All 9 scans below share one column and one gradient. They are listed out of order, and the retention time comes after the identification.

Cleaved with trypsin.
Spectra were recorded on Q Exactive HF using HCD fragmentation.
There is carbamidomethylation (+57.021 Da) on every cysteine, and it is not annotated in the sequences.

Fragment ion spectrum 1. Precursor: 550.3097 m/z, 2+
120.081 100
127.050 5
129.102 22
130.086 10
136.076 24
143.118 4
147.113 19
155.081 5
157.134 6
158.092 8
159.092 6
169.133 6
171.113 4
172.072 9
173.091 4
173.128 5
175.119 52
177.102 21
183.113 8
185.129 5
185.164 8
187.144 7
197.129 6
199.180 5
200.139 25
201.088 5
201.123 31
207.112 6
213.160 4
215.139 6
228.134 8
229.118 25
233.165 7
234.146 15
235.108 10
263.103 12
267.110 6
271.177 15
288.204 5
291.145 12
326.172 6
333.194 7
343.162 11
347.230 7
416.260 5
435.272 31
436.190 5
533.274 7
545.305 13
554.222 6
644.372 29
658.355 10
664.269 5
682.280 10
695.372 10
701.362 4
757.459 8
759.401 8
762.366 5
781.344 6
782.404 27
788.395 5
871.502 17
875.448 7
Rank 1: VENIVEQLR
Reliability: near certain, 99%
What each peak is:
  158.09 y1-NH3
  175.12 y1
  201.12 a2
  229.12 b2
  271.18 y2-NH3
  288.20 y2
  343.16 b3
  416.26 y3
  545.31 y4
  644.37 y5
  757.46 y6
  871.50 y7
Looks chimeric with: GGGFSSNFLSK (2+), giving y1 147.11, b3 172.07, y2 234.15, y3 347.23, y6 695.37, y7 782.40
Elution time: 27.4 minutes

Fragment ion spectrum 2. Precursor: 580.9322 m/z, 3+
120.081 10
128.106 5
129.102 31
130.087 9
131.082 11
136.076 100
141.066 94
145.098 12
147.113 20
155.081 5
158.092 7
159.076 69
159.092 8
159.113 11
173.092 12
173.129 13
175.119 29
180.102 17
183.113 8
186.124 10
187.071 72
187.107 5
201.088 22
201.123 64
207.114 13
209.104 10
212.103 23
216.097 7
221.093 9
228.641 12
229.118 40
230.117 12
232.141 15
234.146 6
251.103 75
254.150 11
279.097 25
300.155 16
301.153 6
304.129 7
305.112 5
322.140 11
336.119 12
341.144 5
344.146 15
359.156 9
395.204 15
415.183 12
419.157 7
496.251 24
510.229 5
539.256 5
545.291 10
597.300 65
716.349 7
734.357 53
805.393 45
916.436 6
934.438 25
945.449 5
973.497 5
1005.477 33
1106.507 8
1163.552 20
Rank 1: ADIDYGTAEAHTTYGR
Reliability: near certain, 99%
What each peak is:
  136.08 imm(Y)
  145.10 int(TA-CO)
  155.08 int(TA-H2O)
  158.09 y1-NH3
  159.08 a2
  173.09 int(TA)
  175.12 y1
  187.07 b2
  201.09 int(AE)
  201.12 int(DI-CO)
  209.10 int(AH)
  221.09 int(YG)
  229.12 int(DI)
  232.14 y2
  251.10 int(DY-CO)
  279.10 int(DY)
  300.16 b3
  304.13 int(YGT-H2O)
  322.14 int(YGT)
  336.12 int(DYG)
  344.15 int(DID)
  359.16 int(GTAE)
  395.20 y3
  415.18 b4
  496.25 y4
  597.30 y5
  716.35 y6-H2O
  734.36 y6
  805.39 y7
  934.44 y8
  1005.48 y9
  1163.55 y11
Elution time: 19.2 minutes

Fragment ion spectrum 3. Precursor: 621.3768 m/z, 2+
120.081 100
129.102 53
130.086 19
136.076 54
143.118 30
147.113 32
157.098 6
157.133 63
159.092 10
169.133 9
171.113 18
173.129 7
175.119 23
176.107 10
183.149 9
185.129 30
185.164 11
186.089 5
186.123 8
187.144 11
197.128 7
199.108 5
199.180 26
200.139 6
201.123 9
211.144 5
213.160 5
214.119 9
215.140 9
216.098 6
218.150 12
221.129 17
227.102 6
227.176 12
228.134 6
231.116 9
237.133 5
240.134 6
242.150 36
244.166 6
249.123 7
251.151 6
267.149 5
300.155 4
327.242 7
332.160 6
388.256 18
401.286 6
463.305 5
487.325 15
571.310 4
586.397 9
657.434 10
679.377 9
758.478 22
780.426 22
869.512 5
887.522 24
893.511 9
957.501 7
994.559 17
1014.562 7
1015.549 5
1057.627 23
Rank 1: ALGLETAVVGLAK
Reliability: near certain, 99%
What each peak is:
  129.10 y1-H2O
  130.09 y1-NH3
  147.11 y1
  157.13 a2
  185.13 b2
  200.14 y2-H2O
  201.12 y2-NH3
  218.15 y2
  242.15 b3
  300.16 int(GLE)
  388.26 y4
  487.33 y5
  586.40 y6
  657.43 y7
  758.48 y8
  869.51 y9-H2O
  887.52 y9
  893.51 b10-H2O
  1057.63 y11
Elution time: 35.8 minutes

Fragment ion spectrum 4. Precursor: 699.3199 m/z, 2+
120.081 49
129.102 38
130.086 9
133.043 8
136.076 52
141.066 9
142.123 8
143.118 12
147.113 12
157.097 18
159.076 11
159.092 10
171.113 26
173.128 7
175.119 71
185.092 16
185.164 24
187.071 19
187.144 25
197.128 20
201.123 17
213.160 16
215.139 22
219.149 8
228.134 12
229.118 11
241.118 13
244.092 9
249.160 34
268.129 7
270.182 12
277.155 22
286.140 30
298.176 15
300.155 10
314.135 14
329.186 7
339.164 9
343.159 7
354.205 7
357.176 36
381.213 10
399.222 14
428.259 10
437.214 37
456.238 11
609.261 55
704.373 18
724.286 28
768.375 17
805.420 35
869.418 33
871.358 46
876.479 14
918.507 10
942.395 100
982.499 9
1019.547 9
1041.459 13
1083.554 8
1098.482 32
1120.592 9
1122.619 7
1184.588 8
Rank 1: ADLGVAFDGDFDR
Reliability: near certain, 99%
What each peak is:
  120.08 imm(F)
  129.10 int(GV-CO)
  143.12 int(LG-CO)
  157.10 int(GV)
  159.08 a2
  171.11 int(LG)
  175.12 y1
  187.07 b2
  201.12 int(DL-CO)
  228.13 int(GVA)
  229.12 int(DL)
  270.18 int(LGV)
  286.14 int(DLG)
  300.16 b3
  339.16 b4-H2O
  357.18 b4
  437.21 y3
  609.26 y5
  724.29 y6
  871.36 y7
  942.40 y8
  1041.46 y9
  1098.48 y10
Elution time: 33.4 minutes

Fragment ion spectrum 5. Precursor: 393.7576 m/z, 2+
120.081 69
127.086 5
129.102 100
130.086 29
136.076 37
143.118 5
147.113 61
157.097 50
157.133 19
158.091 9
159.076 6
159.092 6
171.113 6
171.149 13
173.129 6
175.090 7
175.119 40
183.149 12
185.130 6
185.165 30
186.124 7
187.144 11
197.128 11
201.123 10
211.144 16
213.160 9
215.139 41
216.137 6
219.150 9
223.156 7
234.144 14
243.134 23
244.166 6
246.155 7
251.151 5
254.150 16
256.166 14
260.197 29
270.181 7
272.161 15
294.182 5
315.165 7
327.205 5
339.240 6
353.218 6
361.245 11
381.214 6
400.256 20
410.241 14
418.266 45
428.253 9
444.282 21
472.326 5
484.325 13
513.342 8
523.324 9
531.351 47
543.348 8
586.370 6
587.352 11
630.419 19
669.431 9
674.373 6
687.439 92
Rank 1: VGVIGTIK
Reliability: near certain, 99%
What each peak is:
  129.10 a2
  130.09 y1-NH3
  143.12 int(IG-CO)
  147.11 y1
  157.10 b2
  159.08 int(GT)
  171.11 int(IG)
  185.17 int(VI-CO)
  187.14 int(TI-CO)
  197.13 int(TI-H2O)
  201.12 y4-NH3^2
  213.16 int(VI)
  215.14 int(TI)
  254.15 int(IGT-H2O)
  256.17 b3
  260.20 y2
  270.18 int(GVI)
  272.16 int(IGT)
  327.21 int(GVIG)
  361.25 y3
  400.26 y4-H2O
  418.27 y4
  513.34 y5-H2O
  531.35 y5
  630.42 y6
  669.43 y7-H2O
  687.44 y7
Elution time: 22.3 minutes

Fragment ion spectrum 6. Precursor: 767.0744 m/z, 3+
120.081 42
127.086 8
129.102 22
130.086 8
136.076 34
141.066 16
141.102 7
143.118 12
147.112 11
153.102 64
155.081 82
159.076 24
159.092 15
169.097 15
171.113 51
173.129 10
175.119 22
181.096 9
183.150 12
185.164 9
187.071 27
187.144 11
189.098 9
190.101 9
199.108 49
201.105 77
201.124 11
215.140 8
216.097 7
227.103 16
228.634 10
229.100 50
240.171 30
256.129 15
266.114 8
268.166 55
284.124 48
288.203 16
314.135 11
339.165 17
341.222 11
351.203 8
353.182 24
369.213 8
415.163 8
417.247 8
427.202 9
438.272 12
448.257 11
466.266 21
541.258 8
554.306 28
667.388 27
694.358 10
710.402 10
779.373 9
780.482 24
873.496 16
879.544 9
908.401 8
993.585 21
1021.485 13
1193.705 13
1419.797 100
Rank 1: GEPMPTPGIPESLNVLLHELR
Reliability: near certain, 99%
What each peak is:
  159.08 a2
  175.12 y1
  187.07 b2
  256.13 a3
  266.11 b3-H2O
  268.17 int(PGI)
  284.12 b3
  288.20 y2
  314.14 int(PES)
  353.18 int(PTPG)
  369.21 int(TPGI)
  415.16 b4
  417.25 y3
  427.20 int(PMPT)
  466.27 int(PTPGI)
  541.26 int(PESLN)
  554.31 y4
  667.39 y5
  710.40 y12^2
  879.54 y7
  993.59 y8
  1193.71 y10
  1419.80 y12
Elution time: 47.2 minutes

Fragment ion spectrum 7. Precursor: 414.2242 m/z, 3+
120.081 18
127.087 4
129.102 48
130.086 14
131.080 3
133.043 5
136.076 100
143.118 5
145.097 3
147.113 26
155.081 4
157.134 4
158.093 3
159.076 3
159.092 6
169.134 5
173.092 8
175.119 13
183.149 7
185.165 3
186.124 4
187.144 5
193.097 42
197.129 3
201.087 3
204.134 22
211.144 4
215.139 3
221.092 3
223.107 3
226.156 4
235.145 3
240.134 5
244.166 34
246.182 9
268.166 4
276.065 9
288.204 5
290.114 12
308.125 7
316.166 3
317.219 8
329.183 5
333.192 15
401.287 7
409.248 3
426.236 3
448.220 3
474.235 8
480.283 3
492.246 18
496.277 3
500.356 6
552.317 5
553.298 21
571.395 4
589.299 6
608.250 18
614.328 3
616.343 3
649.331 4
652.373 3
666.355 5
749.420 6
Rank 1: AEKYPVGSYVK
Reliability: near certain, 99%
What each peak is:
  129.10 y1-H2O
  130.09 y1-NH3
  136.08 imm(Y)
  147.11 y1
  173.09 a2
  201.09 b2
  246.18 y2
  290.11 int(GSY-H2O)
  308.13 int(GSY)
  329.18 b3
  409.25 y3
  474.24 b4-H2O
  492.25 b4
  496.28 y4
  553.30 y5
  589.30 b5
  652.37 y6
  749.42 y7
Elution time: 18.0 minutes

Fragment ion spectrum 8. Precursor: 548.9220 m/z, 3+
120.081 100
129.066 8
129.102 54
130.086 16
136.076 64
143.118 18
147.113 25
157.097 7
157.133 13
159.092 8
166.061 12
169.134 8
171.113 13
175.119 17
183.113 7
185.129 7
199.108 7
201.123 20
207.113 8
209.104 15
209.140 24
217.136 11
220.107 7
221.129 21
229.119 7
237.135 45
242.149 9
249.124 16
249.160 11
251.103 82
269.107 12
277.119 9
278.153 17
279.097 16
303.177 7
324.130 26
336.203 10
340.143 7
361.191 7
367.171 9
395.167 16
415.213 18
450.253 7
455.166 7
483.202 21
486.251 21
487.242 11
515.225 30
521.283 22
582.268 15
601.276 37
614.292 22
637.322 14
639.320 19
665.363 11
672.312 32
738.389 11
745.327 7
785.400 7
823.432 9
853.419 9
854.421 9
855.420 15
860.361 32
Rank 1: DYVHVMDLADAHMK
Reliability: near certain, 99%
What each peak is:
  129.10 y1-H2O
  130.09 y1-NH3
  136.08 imm(Y)
  147.11 y1
  251.10 a2
  278.15 y2
  279.10 b2
  324.13 int(DAH)
  336.20 int(VHV)
  340.14 int(AHM)
  395.17 int(ADAH)
  415.21 y3
  483.20 int(HVMD)
  486.25 y4
  515.23 b4
  601.28 y5
  614.29 b5
  672.31 y6
  745.33 b6
  785.40 y7
  860.36 b7
Elution time: 29.8 minutes

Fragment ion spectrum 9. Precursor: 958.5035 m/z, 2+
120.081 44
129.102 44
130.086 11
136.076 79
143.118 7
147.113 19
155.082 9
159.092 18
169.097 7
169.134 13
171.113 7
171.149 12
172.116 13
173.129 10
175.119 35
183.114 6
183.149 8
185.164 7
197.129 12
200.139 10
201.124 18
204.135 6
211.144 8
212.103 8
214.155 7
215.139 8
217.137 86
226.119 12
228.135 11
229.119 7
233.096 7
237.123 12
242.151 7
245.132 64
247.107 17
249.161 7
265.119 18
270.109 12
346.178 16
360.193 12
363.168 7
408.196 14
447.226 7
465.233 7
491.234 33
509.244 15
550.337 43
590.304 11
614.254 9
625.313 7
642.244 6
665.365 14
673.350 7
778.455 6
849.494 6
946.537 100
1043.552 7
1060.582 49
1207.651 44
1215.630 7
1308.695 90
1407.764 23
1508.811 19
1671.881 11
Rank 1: MIYTVTFNPAIDYIVR
Reliability: near certain, 99%
What each peak is:
  120.08 imm(F)
  136.08 imm(Y)
  169.10 int(PA)
  173.13 int(TV-CO)
  175.12 y1
  183.11 int(TV-H2O)
  201.12 int(TV)
  212.10 int(NP)
  217.14 a2
  229.12 int(ID)
  237.12 int(YT-CO)
  245.13 b2
  247.11 int(YT-H2O)
  265.12 int(YT)
  363.17 int(TFN)
  408.20 b3
  465.23 int(YTVT)
  491.23 b4-H2O
  509.24 b4
  550.34 y4
  590.30 b5-H2O
  665.37 y5
  946.54 y8
  1043.55 y9-NH3
  1060.58 y9
  1207.65 y10
  1308.70 y11
  1407.76 y12
  1508.81 y13
  1671.88 y14
Elution time: 44.6 minutes